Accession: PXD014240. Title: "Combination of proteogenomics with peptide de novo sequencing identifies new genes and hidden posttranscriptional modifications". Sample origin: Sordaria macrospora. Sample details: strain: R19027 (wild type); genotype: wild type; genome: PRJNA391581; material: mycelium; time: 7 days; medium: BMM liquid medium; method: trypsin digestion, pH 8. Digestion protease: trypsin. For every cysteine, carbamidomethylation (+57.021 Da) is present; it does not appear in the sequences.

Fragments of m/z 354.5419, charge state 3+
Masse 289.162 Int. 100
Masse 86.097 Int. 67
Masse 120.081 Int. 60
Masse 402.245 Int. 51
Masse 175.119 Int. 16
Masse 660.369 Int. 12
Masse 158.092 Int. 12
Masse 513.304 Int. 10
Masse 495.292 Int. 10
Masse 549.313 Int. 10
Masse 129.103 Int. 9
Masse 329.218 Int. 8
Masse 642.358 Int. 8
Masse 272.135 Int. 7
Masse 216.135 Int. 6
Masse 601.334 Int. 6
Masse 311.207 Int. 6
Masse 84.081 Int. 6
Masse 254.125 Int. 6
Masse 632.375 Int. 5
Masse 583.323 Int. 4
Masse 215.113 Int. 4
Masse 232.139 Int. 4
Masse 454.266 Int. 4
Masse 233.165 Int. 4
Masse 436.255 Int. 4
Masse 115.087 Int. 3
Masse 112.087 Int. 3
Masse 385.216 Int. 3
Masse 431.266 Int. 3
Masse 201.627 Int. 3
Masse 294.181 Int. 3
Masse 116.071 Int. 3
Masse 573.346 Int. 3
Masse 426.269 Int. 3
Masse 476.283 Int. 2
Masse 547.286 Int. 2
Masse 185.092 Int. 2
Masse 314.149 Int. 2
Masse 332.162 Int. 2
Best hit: SKLPSFLGGR, firm, 99%
Modifications: none | Elemental formula: C48H80N14O13 | Monoisotopic mass: 1060.6029 Da | Precursor error: +0.9 ppm | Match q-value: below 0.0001 | Protein: Phosphoinositide phospholipase C (SMACR_07075, A0A8S8ZLH2) | Protein positions: 217-226 | Species: Sordaria macrospora | Measured neutral mass: 1060.604 Da
Peak annotations: y1 (175.12) | y2 (232.14) | y3 (289.16) | y4 (402.25) | y4(2+) (201.63) | y5 (549.31) | b2 (216.14) | b3 (329.22) | b4 (426.27) | b5 (513.30) | b6 (660.37) | y1-NH3 (158.09) | y2-NH3 (215.11) | y3-NH3 (272.14) | y4-NH3 (385.22) | b3-H2O (311.21) | b5-H2O (495.29) | b6-H2O (642.36) | a6 (632.38) | int. PS (185.09) | int. PSF-H2O (314.15) | int. PSF (332.16) | imm. K-NH3 (84.08) | imm. L/I (86.10) | imm. R-NH3 (112.09) | imm. F (120.08)